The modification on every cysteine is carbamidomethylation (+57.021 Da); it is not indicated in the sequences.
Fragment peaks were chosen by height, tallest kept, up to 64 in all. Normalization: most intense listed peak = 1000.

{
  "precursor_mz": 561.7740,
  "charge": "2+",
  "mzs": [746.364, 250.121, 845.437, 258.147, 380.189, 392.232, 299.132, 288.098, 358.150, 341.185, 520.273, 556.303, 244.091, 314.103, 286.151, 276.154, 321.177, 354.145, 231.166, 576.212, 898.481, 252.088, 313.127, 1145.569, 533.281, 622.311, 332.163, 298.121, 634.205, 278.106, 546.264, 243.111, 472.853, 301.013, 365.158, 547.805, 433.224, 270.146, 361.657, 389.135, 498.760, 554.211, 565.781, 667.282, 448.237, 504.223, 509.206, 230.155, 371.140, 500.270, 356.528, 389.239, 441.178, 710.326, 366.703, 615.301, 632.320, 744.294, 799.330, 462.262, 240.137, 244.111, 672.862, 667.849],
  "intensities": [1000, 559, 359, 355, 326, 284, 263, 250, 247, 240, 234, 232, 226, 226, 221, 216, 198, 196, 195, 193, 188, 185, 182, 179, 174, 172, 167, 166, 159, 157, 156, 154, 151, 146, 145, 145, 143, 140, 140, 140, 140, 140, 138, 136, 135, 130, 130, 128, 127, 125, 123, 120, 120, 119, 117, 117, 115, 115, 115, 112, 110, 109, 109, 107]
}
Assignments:
y2 276.154
y3 389.239
y5 632.320
y6 746.364
y7 845.437
y2-H2O 258.147
y4-NH3 500.270
y5-NH3 615.301
a2 250.121
Ranked matches: {"NYVNDQLEK": "99%"}
Modified residues: none
Calculated mass: 1121.5353 Da
Protein match: Mitochondrial GTPase 1 (MTG1, Q03151)
Protein positions: 338-346
Protein's organism: Saccharomyces cerevisiae
Residues the ladder does not order: N1-Y2, D5-Q6, E8-K9

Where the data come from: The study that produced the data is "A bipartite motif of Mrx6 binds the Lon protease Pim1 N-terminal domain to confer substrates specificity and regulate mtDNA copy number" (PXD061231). Organism(s): Saccharomyces cerevisiae. Sample details: material: mitochondria. Protein cleavage by trypsin. Measured on impact II. Multiply charged fragments may be listed at their singly charged m/z, since the data were charge-deconvoluted.